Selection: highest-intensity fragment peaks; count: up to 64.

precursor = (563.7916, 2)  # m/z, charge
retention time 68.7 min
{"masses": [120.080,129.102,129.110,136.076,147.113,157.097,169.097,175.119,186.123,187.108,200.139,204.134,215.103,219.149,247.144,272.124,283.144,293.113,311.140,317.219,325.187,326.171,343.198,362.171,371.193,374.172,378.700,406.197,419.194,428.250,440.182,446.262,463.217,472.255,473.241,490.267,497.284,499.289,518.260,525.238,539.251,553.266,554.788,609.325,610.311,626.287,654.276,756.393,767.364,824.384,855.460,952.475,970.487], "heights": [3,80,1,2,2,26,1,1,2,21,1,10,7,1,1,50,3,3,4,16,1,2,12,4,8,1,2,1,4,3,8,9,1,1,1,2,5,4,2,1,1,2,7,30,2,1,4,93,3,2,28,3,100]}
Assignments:
mz,ion
147.113,y1
204.134,y2
317.219,y3
446.262,y4
609.325,y5
756.393,y6
378.700,y6(2+)
855.460,y7
970.487,y8
157.097,b2
272.124,b3
371.193,b4
518.260,b5
186.123,y2-H2O
187.108,y2-NH3
428.250,y4-H2O
952.475,y8-H2O
129.102,a2
343.198,a4
490.267,a5
554.788,prec-H2O(2+)
215.103,internal VD
219.149,internal VF-CO
247.144,internal VF
283.144,internal FY-CO
293.113,internal YE
311.140,internal FY
362.171,internal DVF
406.197,internal YEL
440.182,internal FYE
463.217,internal YELG
525.238,internal DVFY
539.251,internal VFYE
553.266,internal FYEL
120.080,immonium F
136.076,immonium Y
Hits:
#1 GVDVFYELGK (very high)
PTMs: none
Molecular formula: C53H79N11O16
Monoisotopic mass: 1125.5706 Da
Share of listed intensity explained: 94%
Cleavages seen: 8 of 9
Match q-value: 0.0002

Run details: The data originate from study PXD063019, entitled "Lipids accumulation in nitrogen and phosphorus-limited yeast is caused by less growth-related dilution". Species in the dataset: Yarrowia lipolytica and Rhodotorula toruloides. Conditions of this sample: strain: IFO0880; material: cells; method: label-free data-dependent acquisition, Orbitrap Fusion Lumos. Protein digestion was performed with trypsin. The data were collected using HCD fragmentation.